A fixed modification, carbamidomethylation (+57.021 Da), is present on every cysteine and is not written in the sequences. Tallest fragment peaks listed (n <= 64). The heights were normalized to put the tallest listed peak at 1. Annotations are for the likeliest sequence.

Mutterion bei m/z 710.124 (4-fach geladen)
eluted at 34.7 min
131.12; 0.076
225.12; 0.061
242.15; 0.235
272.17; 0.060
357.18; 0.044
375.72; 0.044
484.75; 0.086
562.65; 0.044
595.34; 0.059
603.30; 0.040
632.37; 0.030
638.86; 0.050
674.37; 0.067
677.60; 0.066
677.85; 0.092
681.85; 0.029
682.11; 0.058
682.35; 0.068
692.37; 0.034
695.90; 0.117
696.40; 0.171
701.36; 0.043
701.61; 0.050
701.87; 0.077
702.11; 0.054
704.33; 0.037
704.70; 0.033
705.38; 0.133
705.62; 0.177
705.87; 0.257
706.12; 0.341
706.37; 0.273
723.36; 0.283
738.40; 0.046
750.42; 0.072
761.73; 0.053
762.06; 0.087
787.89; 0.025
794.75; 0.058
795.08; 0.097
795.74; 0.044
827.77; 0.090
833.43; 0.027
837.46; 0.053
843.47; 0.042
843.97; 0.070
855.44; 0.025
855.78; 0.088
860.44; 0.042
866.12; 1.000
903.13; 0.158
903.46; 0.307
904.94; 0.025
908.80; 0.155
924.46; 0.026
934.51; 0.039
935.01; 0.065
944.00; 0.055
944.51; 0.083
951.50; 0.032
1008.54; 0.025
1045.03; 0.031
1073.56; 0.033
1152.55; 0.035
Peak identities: 225.12 b2-NH3, 242.15 b2, 357.18 b3, 375.72 y6 2+, 562.65 y15 3+, 595.34 y10 2+, 638.86 y11 2+, 674.37 y12 2+, 681.85 b13 2+, 692.37 b6, 705.62 p-H2O 4+, 705.87 p-NH3 4+, 706.12 p-NH3 4+ iso1, 706.37 p-NH3 4+ iso2, 738.40 y13 2+, 750.42 y6, 761.73 y21 3+, 762.06 y21 3+ iso1, 794.75 y22 3+, 795.08 y22 3+ iso1, 827.77 y23 3+, 843.47 y15 2+, 843.97 y15 2+ iso1, 866.12 y24 3+, 908.80 y25 3+, 935.01 y18-H2O 2+, 1073.56 y20 2+, 1152.55 b11
Proposed peptide: LQDVVHMQGGSPLQASPDKVPLEVHR - high
PTMs: none
Share of listed intensity explained: 58%
Neutral mass: 2836.467 Da

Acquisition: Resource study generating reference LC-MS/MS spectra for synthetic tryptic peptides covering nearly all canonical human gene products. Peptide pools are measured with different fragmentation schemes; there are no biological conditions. Experimental condition: run type: standard. Peptides were fragmented with HCD. These are synthetic peptides, not a digest.